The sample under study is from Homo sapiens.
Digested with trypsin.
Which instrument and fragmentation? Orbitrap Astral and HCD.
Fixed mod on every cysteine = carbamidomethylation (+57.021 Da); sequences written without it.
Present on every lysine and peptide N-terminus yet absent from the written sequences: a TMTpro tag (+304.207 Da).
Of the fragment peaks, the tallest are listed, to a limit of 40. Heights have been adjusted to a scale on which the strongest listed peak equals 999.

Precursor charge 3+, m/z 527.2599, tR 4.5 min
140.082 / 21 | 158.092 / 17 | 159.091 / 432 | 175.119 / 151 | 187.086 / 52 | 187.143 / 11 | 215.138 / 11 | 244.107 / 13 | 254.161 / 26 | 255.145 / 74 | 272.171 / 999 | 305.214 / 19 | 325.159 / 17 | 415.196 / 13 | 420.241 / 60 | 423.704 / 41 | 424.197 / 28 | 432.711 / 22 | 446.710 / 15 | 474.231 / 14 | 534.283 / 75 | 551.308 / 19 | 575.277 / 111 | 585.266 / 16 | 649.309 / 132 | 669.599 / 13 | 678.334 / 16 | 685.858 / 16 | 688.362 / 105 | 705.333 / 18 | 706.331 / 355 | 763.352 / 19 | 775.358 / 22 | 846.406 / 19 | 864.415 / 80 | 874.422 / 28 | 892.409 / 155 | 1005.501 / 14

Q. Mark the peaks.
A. 175.119: y1 +R | 272.171: y2 +P | 474.231: y4 +SD | 575.277: y5 +T | 688.362: y6 +L | 420.241: b1 +D | 534.283: b2 +N | 649.309: b3 +D | 706.331: b4 +G | 892.409: b5 +W | 1005.501: b6 +L | 158.092: y1-NH3 | 254.161: y2-H2O | 255.145: y2-NH3 | 678.334: a4 | 864.415: a5 | 187.143: int LT-CO | 215.138: int LT | 244.107: int GW | 159.091: imm(W) | 305.214: cleaved tag

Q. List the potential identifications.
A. DNDGWLTSDPR
Confidence: near certain, 99%

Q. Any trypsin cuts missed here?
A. No site was missed.